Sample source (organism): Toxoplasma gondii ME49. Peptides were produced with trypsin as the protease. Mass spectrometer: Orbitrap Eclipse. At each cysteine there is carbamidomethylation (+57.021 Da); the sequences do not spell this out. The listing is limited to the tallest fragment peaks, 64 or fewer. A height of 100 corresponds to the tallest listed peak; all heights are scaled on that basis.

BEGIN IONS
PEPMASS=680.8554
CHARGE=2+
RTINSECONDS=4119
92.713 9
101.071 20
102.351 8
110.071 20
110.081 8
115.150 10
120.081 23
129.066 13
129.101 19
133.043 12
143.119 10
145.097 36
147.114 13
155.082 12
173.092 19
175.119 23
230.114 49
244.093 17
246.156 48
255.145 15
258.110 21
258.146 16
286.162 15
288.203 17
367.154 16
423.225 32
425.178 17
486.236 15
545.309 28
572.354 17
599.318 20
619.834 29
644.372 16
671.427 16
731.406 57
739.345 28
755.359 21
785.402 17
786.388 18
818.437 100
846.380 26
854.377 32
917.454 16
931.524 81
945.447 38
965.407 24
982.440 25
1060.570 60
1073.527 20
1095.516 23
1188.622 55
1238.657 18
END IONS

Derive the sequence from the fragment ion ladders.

Neutral mass 1359.696 Da (precursor m/z 680.8554, 2+).

y ladder as read from the C-terminus, with water plus a proton (19.018) as the base:
y1 175.119: +156.101 = R
y2 246.156: +71.037 = A
y(n) 545.309: +299.153 = a gap consistent with L/I + W
y(n) 644.372: +99.063 = V
y(n) 731.406: +87.034 = S
y(n) 818.437: +87.031 = S
y(n) 931.524: +113.087 = L/I
y(n) 1060.570: +129.046 = E
y(n) 1188.622: +128.052 = a gap consistent with Q, or A + G
From: last y ion; to: whole peptide (MH+); difference: 172.08 = a gap consistent with A + T

From the N-terminus, the b series, with one proton (1.007) as its origin:
b2 173.092: +172.085 = a gap consistent with A + T
b3 230.114: +57.022 = G

The complement of y 1060.570 lies 71.03 from b 230.114: A

What the steps support is [gap 172.085]GAELSSV[gap 299.153]AR; they leave the rest open. Mass does not tell L from I, so L stands for either.

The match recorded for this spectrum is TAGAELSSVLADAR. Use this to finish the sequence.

Gap 172.085 -> TA (172.085)
Gap 299.153 -> LAD (299.148)
Peptide mass: 1359.699 Da (calculated).

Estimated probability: 99%
Annotated peaks:
y1: 175.12
y2: 246.16
y5: 545.31
y6: 644.37
y7: 731.41
y8: 818.44
y9: 931.52
y10: 1060.57
y12: 1188.62
b2: 173.09
b3: 230.11
b2-H2O: 155.08
a2: 145.10
internal AG-CO: 101.07
internal AG: 129.07
internal GAE: 258.11